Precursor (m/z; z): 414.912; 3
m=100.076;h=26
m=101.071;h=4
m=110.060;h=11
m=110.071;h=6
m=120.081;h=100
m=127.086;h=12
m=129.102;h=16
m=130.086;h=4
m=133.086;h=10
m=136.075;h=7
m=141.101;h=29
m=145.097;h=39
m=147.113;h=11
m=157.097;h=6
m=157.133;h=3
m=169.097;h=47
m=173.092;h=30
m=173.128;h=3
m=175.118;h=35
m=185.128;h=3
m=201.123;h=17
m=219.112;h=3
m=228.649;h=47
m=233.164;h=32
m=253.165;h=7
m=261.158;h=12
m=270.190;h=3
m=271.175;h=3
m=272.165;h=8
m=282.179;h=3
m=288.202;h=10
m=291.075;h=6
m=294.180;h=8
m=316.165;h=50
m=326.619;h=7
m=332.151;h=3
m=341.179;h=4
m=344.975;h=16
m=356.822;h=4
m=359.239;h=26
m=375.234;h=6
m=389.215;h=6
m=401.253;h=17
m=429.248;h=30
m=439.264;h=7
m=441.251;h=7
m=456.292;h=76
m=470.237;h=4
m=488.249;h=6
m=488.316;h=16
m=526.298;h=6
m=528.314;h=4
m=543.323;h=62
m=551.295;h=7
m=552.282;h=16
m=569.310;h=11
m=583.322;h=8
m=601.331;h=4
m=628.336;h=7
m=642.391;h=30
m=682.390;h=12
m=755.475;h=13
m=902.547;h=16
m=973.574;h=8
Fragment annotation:
ion	m/z
immonium F	120.081
int. PA-CO	141.101
a2	145.097
int. AL-CO	157.133
int. PA	169.097
b2	173.092
y1	175.118
int. AL	185.128
int. AF	219.112
y4++	228.649
int. FL-CO	233.164
int. FL	261.158
y2-H2O	270.190
y2-NH3	271.175
y5++	272.165
int. PAL	282.179
y2	288.202
int. PAF	316.165
b4	341.179
y3	359.239
int. PAFL	429.248
y4-NH3	439.264
y4	456.292
b5-H2O	470.237
b5	488.249
y5-NH3	526.298
int. PAFLV	528.314
y5	543.323
b6-H2O	583.322
b6	601.331
y6	642.391
b7-H2O	682.390
y7	755.475
y8	902.547
y9	973.574
Proposed sequence: ATPAFLVSPALR (confidence 0.99)
PTMs: none
Calculated monoisotopic mass: 1241.7132 Da
Backbone bonds with an ion: 10 of 11
From protein: Izumo sperm-egg fusion protein 4 (IZUMO4, Q1ZYL8)
Location: 199-210
Species: Homo sapiens
Observed mass: 1241.714 Da

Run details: Species of origin: Homo sapiens. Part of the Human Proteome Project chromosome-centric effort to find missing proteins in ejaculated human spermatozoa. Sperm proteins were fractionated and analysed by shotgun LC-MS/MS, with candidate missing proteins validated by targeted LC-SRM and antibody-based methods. Protein digestion was performed with trypsin. These are HCD spectra.